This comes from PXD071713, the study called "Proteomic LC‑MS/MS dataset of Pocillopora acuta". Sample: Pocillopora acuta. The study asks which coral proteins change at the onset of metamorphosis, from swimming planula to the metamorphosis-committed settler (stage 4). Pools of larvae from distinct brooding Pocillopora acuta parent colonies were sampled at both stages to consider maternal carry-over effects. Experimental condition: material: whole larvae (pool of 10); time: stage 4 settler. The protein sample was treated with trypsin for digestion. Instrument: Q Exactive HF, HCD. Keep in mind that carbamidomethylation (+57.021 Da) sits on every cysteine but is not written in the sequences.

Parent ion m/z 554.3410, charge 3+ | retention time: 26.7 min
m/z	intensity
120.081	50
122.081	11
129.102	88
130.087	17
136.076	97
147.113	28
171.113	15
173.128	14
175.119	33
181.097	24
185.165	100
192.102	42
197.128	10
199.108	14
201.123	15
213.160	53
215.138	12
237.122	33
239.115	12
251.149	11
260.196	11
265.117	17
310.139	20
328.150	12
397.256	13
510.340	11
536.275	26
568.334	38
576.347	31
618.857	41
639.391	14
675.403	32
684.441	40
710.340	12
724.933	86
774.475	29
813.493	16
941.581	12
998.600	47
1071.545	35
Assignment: IVVITHGKEPTLVVR - 99%
PTMs: none | Elemental formula: C76H133N21O20 | Monoisotopic mass: 1660.0036 Da | Share of listed intensity explained: 53% | Observed mass: 1660.001 Da | Residues the ladder does not order: P10-V14
Assigned peaks:
185.165	a2
724.933	y13 2+
213.160	b2
998.600	y9
618.857	y11 2+
684.441	y6
568.334	y10 2+
175.119	y1
675.403	y12 2+
774.475	y14 2+
181.097	internal-PT-H2O
310.139	internal-EPT-H2O
813.493	y7
171.113	internal-PT-CO
199.108	internal-PT
239.115	internal-TH
215.138	internal-IT
941.581	y8
328.150	internal-EPT
197.128	internal-IT-H2O